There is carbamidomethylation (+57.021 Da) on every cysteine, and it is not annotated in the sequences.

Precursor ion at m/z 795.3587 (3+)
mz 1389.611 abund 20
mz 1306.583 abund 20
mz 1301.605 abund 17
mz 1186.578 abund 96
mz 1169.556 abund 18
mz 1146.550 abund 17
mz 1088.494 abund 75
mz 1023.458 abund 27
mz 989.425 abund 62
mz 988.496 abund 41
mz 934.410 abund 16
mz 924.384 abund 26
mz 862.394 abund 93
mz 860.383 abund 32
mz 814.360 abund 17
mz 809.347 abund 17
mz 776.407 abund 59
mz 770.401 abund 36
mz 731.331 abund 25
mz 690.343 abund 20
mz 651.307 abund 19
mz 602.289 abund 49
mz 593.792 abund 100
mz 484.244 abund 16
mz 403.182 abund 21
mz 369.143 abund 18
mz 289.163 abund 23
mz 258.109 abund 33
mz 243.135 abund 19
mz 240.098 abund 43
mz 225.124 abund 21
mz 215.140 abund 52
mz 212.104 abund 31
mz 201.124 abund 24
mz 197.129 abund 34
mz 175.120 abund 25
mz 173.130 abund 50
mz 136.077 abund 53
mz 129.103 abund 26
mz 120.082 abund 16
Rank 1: ELEQQEYYDPNIGDEEREK (prob. 90%)
Modified residues: none | Molecular formula: C101H150N26O41 | Calculated monoisotopic mass: 2383.0452 Da
Fragment ions: 593.792: y10^2 | 1186.578: y10 | 862.394: y7 | 136.077: imm. Y | 215.140: a2 | 240.098: int. EQ-H2O | 258.109: int. EQ | 212.104: int. PN | 129.103: y1-H2O | 225.124: b2-H2O | 690.343: y5 | 243.135: b2 | 651.307: y11^2 | 1169.556: y10-NH3 | 1301.605: y11 | 814.360: y13^2 | 934.410: y15-NH3^2

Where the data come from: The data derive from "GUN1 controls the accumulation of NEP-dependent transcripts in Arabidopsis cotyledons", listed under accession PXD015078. Sample: Arabidopsis thaliana. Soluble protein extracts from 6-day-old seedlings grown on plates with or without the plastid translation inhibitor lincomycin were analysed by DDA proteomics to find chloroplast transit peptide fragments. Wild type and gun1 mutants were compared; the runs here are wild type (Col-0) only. Conditions of this sample: strain: Col-0; genotype: wild type; material: seedlings (cotyledons); treatment: lincomycin; time: 6 days after sowing; extract: soluble protein fraction. Digestion: trypsin. Analysis was carried out on Q Exactive.